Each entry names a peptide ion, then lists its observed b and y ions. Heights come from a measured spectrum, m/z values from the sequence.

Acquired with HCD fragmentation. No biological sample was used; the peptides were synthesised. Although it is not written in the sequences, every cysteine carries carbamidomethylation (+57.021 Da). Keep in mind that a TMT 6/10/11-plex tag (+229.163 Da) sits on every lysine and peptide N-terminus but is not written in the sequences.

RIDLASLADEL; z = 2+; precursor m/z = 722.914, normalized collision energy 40
132.102|0.27 "y1"
261.145|0.04 "y2"
386.271|0.23 "b1"
399.755|0.46 "b5++"
443.271|1.00 "b6++"
499.813|0.38 "b7++"
535.332|0.19 "b8++"
592.845|0.65 "b9++"
614.382|0.35 "b3"
657.367|0.04 "b10++"
727.466|0.08 "b4"
798.503|0.08 "b5"
885.536|0.25 "b6"
998.620|0.08 "b7"
1069.657|0.04 "b8"
1184.684|0.12 "b9"

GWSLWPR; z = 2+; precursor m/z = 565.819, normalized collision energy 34
175.119|0.34 "y1"
272.172|0.41 "y2"
287.192|0.19 "b1"
458.251|0.10 "y3"
473.271|0.14 "b2"
560.303|0.41 "b3"
571.335|0.07 "y4"
658.367|0.11 "y5"
673.387|1.00 "b4"
844.446|0.07 "y6"
859.466|0.57 "b5"

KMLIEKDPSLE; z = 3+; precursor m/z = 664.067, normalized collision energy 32
148.060|0.17 "y1"
261.145|0.17 "y2"
294.218|0.50 "b1++"
359.738|0.33 "b2++"
416.280|0.83 "b3++"
445.229|0.42 "y4"
472.822|0.50 "b4++"
537.343|0.42 "b5++"
587.428|0.17 "b1"
715.972|0.25 "b6++"
773.486|0.83 "b7++"
865.528|0.25 "b9++"
917.514|1.00 "y6"
1046.557|0.17 "y7"
1159.641|0.17 "y8"
1403.765|0.08 "y10"

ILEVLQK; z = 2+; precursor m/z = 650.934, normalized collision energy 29
343.254|0.79 "b1"
376.276|0.37 "y1"
456.338|0.45 "b2"
504.334|0.34 "y2"
585.381|0.56 "b3"
617.418|0.56 "y3"
684.449|0.49 "b4"
716.487|0.53 "y4"
797.533|0.31 "b5"
845.529|0.48 "y5"
925.592|0.24 "b6"
958.613|1.00 "y6"

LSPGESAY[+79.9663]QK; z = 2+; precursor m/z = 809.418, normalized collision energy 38
343.254|0.79 "b1"
376.276|0.42 "y1"
430.286|1.00 "b2"
504.334|0.23 "y2"
527.339|0.04 "b3"
584.361|0.06 "b4"
594.779|0.08 "y8++"
638.295|0.05 "y9++"
713.403|0.20 "b5"
747.364|0.16 "y3"
818.401|0.14 "y4"
871.472|0.09 "b7"
905.433|0.24 "y5"
1034.476|0.05 "y6"
1091.497|0.20 "y7"
1114.502|0.04 "b8"
1188.550|0.42 "y8"
1242.561|0.06 "b9"
1275.582|0.12 "y9"

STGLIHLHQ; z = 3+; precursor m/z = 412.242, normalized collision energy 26
147.076|0.25 "y1"
267.643|0.16 "y4++"
284.135|0.27 "y2"
324.185|0.10 "y5++"
397.219|0.15 "y3"
418.250|0.03 "b2"
419.753|0.39 "b6++"
475.271|0.64 "b3"
476.295|0.22 "b7++"
534.278|0.35 "y4"
544.824|0.18 "b8++"
588.355|1.00 "b4"
647.362|0.11 "y5"
701.440|0.46 "b5"
838.498|0.13 "b6"
951.582|0.16 "b7"

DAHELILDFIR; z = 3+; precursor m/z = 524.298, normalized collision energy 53
175.119|0.28 "y1"
277.150|0.30 "b3++"
288.203|0.04 "y2"
341.672|0.16 "b4++"
345.197|0.80 "b1"
398.214|0.02 "b5++"
416.234|1.00 "b2"
435.271|0.23 "y3"
550.298|0.05 "y4"
553.293|0.26 "b3"
663.382|0.05 "y5"
682.336|0.07 "b4"
776.466|0.02 "y6"
889.551|0.01 "y7"